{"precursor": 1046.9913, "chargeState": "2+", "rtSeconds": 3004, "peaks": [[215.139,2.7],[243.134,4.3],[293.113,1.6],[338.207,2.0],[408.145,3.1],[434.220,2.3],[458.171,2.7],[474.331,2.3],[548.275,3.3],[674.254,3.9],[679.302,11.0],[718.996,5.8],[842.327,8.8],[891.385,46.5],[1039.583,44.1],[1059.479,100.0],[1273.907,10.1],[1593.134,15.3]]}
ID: EIIGTYEDIPAPDMNTDAK
Confidence: 0.90
Modified residues: none
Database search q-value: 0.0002
Organism: Chlamydomonas reinhardtii
Residues whose order the peaks leave open: E1-I2, I3-I9, P10-A11, P12-D13, T16-K19
Peak identities: y_4 (434.220), y_5 (548.275), y_6 (679.302), y_8 (891.385), y_10 (1059.479), b_2 (243.134), b_3-H2O (338.207), a_2 (215.139), int. YE (293.113), int. PDMN (458.171)

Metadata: Organism(s): Chlamydomonas reinhardtii. Experimental condition: material: cells, membrane-enriched pellet; treatment: UV-B; time: 16 h; medium: High Salt Medium. The proteins had been digested by trypsin. Data were collected on Q Exactive HF.